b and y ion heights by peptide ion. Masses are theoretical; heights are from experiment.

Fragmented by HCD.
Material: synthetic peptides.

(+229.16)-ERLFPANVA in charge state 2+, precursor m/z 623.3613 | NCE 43
189.123|14 (y2)
359.213|17 (b1)
388.237|36 (b4++)
436.763|67 (b5++)
471.256|7 (y5)
472.282|55 (b6++)
515.314|100 (b2)
529.303|93 (b7++)
618.325|5 (y6)
628.398|16 (b3)
775.466|29 (b4)
872.519|19 (b5)
887.510|7 (y8)
943.556|31 (b6)
1057.599|76 (b7)

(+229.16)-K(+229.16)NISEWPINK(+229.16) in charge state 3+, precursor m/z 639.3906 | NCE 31
294.218|2 (b1++)
350.731|35 (y4++)
351.239|15 (b2++)
376.276|10 (y1)
407.781|15 (b3++)
443.771|11 (y5++)
451.297|14 (b4++)
490.319|34 (y2)
515.818|95 (b5++)
603.403|19 (y3)
608.350|7 (y8++)
608.858|100 (b6++)
657.385|11 (b7++)
700.456|100 (y4)
701.471|30 (b2)
713.927|12 (b8++)
770.948|5 (b9++)
814.555|2 (b3)
886.535|15 (y5)
901.587|3 (b4)
1015.577|4 (y6)
1030.630|21 (b5)
1102.609|8 (y7)
1215.693|2 (y8)
1216.709|16 (b6)

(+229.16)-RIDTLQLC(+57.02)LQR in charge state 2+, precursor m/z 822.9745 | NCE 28
175.119|67 (y1)
303.178|7 (y2)
386.271|33 (b1)
416.262|10 (y3)
478.790|27 (b6++)
499.355|9 (b2)
535.332|13 (b7++)
576.292|8 (y4)
614.382|84 (b3)
615.347|34 (b8++)
671.889|11 (b9++)
689.376|12 (y5)
715.430|8 (b4)
735.919|31 (b10++)
817.435|8 (y6)
828.514|7 (b5)
930.519|14 (y7)
956.573|18 (b6)
1031.567|100 (y8)
1069.657|13 (b7)
1146.594|25 (y9)
1229.687|6 (b8)
1259.678|45 (y10)
1342.771|11 (b9)
1470.830|44 (b10)

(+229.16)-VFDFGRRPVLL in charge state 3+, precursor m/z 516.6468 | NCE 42
132.102|15 (y1)
245.186|11 (y2)
329.239|34 (b1)
405.769|2 (y7++)
476.307|19 (b2)
479.303|91 (y8++)
554.317|3 (b7++)
591.334|100 (b3)
597.408|4 (y5)
602.843|1 (b8++)
610.351|3 (y10++)
738.402|2 (b4)
795.424|2 (b5)
951.525|1 (b6)

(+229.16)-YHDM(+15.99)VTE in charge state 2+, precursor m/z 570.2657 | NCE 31
148.060|5 (y1)
249.108|16 (y2)
393.234|3 (b1)
396.681|100 (b4++)
446.215|22 (b5++)
496.739|9 (b6++)
530.292|8 (b2)
645.319|18 (b3)
792.355|13 (b4)
891.423|7 (b5)

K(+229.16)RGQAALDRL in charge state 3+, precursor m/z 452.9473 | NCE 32
132.102|5 (y1)
257.687|10 (b2++)
286.198|12 (b3++)
288.203|39 (y2)
385.745|5 (b5++)
403.230|8 (y3)
421.264|9 (b6++)
477.806|21 (b7++)
516.314|14 (y4)
535.319|100 (b8++)
587.351|18 (y5)
658.388|14 (y6)
843.468|9 (y8)